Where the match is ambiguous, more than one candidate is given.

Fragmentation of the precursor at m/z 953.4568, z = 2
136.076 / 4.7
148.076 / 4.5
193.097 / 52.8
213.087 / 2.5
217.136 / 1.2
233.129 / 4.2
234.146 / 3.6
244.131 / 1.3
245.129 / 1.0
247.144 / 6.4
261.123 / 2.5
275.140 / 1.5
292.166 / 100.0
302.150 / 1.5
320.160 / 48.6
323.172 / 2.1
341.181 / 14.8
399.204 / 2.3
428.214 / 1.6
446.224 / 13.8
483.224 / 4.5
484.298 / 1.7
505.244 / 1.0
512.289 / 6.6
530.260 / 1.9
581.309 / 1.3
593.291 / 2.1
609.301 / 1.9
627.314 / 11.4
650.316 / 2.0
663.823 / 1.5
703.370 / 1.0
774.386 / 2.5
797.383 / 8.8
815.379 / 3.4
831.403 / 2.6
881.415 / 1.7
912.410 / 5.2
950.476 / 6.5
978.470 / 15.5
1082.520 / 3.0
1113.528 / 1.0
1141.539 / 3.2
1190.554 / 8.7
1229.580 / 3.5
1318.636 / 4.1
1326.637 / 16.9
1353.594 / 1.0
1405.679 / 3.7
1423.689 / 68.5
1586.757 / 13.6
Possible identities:
#1 (cam)-YVYPPFGIDFGFPDKS: moderate, 65%
Neutral mass: 1904.899 Da
Peak assignments: 136.076 is immonium Y, 193.097 is a1, 213.087 is internal PD, 217.136 is internal PF-CO, 233.129 is internal YP-CO, 234.146 is y2, 244.131 is internal DK, 245.129 is internal PF, 261.123 is internal YP, 292.166 is a2, 302.150 is b2-H2O, 320.160 is b2, 341.181 is internal PDK, 399.204 is internal PPFG, 428.214 is y4-H2O, 446.224 is y4, 483.224 is b3, 505.244 is internal YPPF, 512.289 is internal PPFGI, 530.260 is internal PFGID, 593.291 is y5, 627.314 is internal PPFGID, 650.316 is y6, 663.823 is y12²⁺, 797.383 is y7, 881.415 is b7, 912.410 is y8, 1082.520 is y10, 1229.580 is y11, 1326.637 is y12, 1405.679 is y13-H2O, 1423.689 is y13, 1586.757 is y14

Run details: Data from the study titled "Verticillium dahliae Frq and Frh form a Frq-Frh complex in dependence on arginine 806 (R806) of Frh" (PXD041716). The sample is from Verticillium dahliae JR2. The sample: strain: JR2; material: mycelium; medium: simulated xylem medium; time: 2 days; extract: GFP pull-down eluate. The sample was digested using trypsin. Instrument used: Q Exactive HF. The software merged each recognised isotope cluster into one peak at charge 1.